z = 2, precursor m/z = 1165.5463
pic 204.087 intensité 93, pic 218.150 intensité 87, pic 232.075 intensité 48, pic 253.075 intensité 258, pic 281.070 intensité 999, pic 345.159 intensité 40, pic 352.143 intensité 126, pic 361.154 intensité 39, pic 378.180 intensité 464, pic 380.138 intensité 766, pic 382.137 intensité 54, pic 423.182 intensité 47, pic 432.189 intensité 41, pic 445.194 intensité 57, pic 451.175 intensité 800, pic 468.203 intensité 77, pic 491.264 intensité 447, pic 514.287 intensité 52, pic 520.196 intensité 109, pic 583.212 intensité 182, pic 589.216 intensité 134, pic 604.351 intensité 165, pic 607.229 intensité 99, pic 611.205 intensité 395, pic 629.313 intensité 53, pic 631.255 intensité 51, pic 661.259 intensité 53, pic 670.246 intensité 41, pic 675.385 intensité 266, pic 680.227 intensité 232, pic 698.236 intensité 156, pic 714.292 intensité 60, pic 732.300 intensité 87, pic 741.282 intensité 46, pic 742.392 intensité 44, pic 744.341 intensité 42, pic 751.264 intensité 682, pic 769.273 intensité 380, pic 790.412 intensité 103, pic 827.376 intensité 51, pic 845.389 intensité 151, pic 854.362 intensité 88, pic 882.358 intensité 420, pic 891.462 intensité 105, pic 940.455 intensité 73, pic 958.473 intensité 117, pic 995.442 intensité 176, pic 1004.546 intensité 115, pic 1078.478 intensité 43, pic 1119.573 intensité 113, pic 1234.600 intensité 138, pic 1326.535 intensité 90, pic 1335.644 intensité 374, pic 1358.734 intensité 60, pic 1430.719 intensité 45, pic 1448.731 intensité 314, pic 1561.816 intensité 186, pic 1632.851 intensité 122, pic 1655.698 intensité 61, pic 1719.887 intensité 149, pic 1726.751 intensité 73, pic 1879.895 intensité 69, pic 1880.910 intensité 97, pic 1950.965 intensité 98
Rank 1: C[+39.9949]HVAC[+57.0215]SALLTDDLTDAIIC[+57.0215]AK (more likely than not, 75%)
Neutral mass: 2329.078 Da
Fragment ions: {"b2": 281.070, "b4": 451.175, "b3": 380.138, "b7-H2O": 751.264, "y3": 378.180, "y4": 491.264, "b8": 882.358, "b5": 611.205, "b7": 769.273, "y12": 1335.644, "y13": 1448.731, "y6": 675.385, "a2": 253.075, "b6-H2O": 680.227, "y14": 1561.816, "a5": 583.212, "b9": 995.442, "y5": 604.351, "b6": 698.236, "y16": 1719.887, "y11": 1234.600, "a3": 352.143, "y15": 1632.851, "y9": 1004.546, "y10": 1119.573, "y8": 891.462, "y7": 790.412, "y18": 1950.965, "y17 isotope": 1880.910, "b12": 1326.535, "a8": 854.362, "y2": 218.150, "HVAC[+57.0215] internal": 468.203, "y17++": 940.455, "b16": 1726.751, "y17": 1879.895, "b15": 1655.698, "LTDD internal": 445.194, "AC[+57.0215] internal": 232.075, "a4": 423.182, "a7": 741.282, "y13-H2O": 1430.719, "b10-H2O": 1078.478, "C[+57.0215]SAL internal": 432.189, "a6": 670.246, "IC[+57.0215]A internal": 345.159, "y3-NH3": 361.154}

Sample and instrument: The origin of the sample is Ovis aries. Conditions of this sample: strain: hair sheep. Cleavage enzyme: trypsin. For these measurements the instrument was Q Exactive Plus.